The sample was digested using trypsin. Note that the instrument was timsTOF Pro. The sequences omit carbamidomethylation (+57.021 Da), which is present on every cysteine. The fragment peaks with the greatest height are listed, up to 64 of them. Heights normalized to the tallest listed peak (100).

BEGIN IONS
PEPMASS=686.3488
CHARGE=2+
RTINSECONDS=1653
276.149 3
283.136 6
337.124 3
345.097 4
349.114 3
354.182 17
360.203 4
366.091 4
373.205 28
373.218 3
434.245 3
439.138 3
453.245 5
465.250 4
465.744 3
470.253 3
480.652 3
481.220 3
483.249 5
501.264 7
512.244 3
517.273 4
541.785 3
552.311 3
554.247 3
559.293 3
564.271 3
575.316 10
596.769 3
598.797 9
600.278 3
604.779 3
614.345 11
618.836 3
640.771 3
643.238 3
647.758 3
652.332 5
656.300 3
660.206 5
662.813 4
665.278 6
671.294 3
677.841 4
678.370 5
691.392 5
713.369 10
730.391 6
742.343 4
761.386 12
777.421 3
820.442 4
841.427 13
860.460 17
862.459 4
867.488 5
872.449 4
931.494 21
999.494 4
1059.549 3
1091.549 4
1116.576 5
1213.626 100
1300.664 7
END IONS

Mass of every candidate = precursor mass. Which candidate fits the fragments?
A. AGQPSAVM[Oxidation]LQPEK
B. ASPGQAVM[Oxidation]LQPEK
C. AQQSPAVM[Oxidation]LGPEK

Pick B, ASPGQAVM[Oxidation]LQPEK.

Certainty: secure, 99%
Identified fragments: y11 1213.63, y3 373.21, y8 931.49, y7 860.46, y6 761.39, y5 614.35, y11-NH3^2+ 598.80, y4 501.26, y12 1300.66, y10 1116.58, int. PGQAV 453.25, y4-H2O 483.25, y8-CH4SO 867.49, precursor-NH3^2+ 677.84, b10 999.49, y9 1059.55, int. PGQAVM[Oxidation] 600.28, b6 512.24